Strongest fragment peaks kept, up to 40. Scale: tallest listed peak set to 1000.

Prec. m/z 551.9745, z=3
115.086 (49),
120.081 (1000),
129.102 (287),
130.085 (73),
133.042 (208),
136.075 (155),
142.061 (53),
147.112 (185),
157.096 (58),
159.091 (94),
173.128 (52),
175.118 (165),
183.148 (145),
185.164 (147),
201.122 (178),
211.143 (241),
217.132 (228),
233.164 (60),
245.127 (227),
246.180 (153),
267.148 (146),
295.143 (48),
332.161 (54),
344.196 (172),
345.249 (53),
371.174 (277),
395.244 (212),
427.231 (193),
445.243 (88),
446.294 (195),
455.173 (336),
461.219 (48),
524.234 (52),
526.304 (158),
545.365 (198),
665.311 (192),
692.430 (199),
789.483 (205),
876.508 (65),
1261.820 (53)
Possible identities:
1) FFC[Carbamidomethyl]PLISPFVTVVK | high
PTMs: carbamidomethylation on C3
Protein: Phospholipid scramblase (PTTT1_LOCUS33707, A0A8J9T0C1)
Species: Phaeodactylum tricornutum
Neutral mass: 1652.902 Da
Residues whose order the peaks leave open: P4-L5
Annotated peaks: 120.081 -> F immonium | 129.102 -> y1-18 | 130.085 -> y1-17 | 133.042 -> C(cam) immonium | 147.112 -> y1 | 173.128 -> y3^2 | 183.148 -> PL-28 internal | 201.122 -> IS internal | 211.143 -> PL internal | 217.132 -> PF-28 internal | 245.127 -> PF internal | 246.180 -> y2 | 267.148 -> a2 | 295.143 -> b2 | 332.161 -> SPF internal | 344.196 -> PFV internal | 345.249 -> y3 | 371.174 -> C[Carbamidomethyl]PL internal | 395.244 -> y7^2 | 445.243 -> ISPF internal | 446.294 -> y4 | 455.173 -> b3 | 545.365 -> y5 | 665.311 -> b5 | 692.430 -> y6 | 789.483 -> y7 | 876.508 -> y8

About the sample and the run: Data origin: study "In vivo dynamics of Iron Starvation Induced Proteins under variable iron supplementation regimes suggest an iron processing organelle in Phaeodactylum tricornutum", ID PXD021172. Sample: Phaeodactylum tricornutum. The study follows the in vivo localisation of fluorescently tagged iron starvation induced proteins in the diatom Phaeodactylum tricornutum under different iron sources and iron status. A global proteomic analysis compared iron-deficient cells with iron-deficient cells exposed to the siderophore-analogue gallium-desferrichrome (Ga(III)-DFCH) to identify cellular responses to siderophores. Experimental condition: material: cells. The peptides come from proteins digested with trypsin. Instrument of acquisition: Q Exactive Plus.